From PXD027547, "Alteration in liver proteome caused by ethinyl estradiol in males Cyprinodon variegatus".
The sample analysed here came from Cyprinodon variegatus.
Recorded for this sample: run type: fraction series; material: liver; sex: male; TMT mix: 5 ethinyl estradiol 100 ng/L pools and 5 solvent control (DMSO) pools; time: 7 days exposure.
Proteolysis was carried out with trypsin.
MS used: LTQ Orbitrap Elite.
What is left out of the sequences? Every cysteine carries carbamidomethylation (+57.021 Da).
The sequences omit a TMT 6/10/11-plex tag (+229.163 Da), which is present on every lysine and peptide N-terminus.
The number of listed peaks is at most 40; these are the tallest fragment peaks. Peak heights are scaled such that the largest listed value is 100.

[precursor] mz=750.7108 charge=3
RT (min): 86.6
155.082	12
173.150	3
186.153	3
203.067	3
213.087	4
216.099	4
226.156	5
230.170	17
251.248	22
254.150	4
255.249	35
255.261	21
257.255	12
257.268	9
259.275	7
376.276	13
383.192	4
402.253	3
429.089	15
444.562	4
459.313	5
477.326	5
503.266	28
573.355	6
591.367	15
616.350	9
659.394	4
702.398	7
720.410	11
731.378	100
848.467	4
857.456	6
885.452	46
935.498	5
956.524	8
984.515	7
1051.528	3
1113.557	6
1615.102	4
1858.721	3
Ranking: {"GTDLDPGVESDSQENTK": "99%"}
Modified residues: only the fixed ones | Chemical formula: C87[13C]8H154N22[15N]2O38 | Precursor error: +1.8 ppm | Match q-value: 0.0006 | Protein match: Caspase-3 (A0A3Q2CR90) | Residues: 174-190 | Taxon: Cyprinodon variegatus | Order not fixed by the main ion series: G1-D3, P6-G7, S10-D11
Matched peaks: y1 376.276, y2 477.326, y3 591.367, y4 720.410, y5 848.467, y6 935.498, b3 503.266, b4 616.350, b5 731.378, b7 885.452, b8 984.515, b9 1113.557, y2-H2O 459.313, y3-H2O 573.355, y4-H2O 702.398, a7 857.456, a8 956.524, internal PG 155.082, internal SD 203.067, internal DP 213.087, internal SQ 216.099, internal PGV 254.150, internal LDPG 383.192, intact tag 230.170